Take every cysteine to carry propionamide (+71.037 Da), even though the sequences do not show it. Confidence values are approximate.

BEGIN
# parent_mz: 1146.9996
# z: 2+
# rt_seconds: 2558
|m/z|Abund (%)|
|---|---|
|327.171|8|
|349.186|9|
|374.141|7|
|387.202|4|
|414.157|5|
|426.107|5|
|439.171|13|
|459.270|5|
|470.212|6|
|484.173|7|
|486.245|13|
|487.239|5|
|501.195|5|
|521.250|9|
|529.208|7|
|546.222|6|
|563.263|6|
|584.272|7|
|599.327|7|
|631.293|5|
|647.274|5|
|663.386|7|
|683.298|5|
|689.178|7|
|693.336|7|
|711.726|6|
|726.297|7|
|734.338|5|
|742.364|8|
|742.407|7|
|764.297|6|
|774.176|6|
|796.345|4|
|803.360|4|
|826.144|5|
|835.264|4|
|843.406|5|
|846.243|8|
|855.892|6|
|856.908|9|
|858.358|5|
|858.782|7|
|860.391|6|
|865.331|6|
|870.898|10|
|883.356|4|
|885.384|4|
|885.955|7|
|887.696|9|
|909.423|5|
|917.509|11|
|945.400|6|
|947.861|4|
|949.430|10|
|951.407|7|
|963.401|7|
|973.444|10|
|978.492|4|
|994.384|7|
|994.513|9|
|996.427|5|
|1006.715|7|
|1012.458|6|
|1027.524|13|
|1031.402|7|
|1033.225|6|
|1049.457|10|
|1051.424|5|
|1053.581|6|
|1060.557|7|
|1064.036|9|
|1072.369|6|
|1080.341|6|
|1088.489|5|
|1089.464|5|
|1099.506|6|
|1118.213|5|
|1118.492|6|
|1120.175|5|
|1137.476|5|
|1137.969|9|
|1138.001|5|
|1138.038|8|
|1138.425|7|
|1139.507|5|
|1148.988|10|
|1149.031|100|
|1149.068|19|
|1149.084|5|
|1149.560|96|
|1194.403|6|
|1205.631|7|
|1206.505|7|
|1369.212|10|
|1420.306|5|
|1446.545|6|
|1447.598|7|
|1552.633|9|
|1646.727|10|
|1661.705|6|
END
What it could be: {"TQSNDTSLDSGVDMNELHSSR": "90%"}
Mods: none; Mass error: -3.4 ppm; Matched intensity: 12%; Bond coverage: 8 of 20; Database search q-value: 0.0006; Protein: Protein FAM171B (FAM171B, Q6P995); Taxon: Homo sapiens
Peak assignments:
  486.245 y4
  973.444 y8
  1049.457 b10
  1646.727 y15
  349.186 y3
  599.327 y5
  945.400 b9-NH3
  546.222 b5
  414.157 b4-NH3
  1051.424 b20-NH3^2
  1089.464 b11-NH3
  1138.001 prec-H2O^2
  1088.489 y9
  647.274 b6

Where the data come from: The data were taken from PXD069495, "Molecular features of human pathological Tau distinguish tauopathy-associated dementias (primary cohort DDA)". Species: Homo sapiens. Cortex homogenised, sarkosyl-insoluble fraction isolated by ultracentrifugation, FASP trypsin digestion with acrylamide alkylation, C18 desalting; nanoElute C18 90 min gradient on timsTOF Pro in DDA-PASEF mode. Sample conditions: material: cerebral cortex; clinical group: chronic traumatic encephalopathy; extract: sarkosyl-insoluble fraction. Cleavage enzyme: trypsin. Tandem mass spectra were obtained on timsTOF Pro.